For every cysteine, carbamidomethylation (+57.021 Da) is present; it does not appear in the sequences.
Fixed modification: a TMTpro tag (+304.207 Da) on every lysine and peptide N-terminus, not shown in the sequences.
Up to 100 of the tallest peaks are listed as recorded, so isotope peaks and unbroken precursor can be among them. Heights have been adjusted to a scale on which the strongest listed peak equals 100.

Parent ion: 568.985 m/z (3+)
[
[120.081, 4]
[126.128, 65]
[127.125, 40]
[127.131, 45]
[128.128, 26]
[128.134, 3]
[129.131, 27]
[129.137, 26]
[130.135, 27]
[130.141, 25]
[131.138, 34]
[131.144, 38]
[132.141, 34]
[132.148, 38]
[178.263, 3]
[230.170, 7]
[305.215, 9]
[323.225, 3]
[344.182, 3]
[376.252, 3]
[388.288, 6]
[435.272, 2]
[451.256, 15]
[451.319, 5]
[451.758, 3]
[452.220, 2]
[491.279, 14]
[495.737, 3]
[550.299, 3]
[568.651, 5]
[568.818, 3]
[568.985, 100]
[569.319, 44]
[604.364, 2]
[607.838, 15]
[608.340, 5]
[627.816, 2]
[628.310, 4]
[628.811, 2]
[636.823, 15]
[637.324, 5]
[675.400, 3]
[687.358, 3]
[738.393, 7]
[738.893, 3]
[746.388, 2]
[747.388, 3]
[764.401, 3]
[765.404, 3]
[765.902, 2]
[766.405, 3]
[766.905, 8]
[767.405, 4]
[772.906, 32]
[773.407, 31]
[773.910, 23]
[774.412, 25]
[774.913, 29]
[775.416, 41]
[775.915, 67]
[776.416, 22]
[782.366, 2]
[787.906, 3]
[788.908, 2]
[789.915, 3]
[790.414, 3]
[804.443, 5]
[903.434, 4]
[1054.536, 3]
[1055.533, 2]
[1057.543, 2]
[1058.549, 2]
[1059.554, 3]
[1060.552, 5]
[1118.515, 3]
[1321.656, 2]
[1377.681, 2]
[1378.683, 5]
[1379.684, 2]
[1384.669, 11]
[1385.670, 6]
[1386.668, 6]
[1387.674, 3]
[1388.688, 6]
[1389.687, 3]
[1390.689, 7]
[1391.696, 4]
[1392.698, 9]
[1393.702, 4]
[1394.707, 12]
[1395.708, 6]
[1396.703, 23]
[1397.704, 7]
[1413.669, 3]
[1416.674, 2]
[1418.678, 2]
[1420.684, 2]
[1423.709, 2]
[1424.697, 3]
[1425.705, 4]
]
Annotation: none
Leading candidate: unknown

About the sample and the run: The origin of the sample is Mus musculus. Sample details: material: heart. Digest: trypsin. Measured on Orbitrap Fusion Lumos (HCD).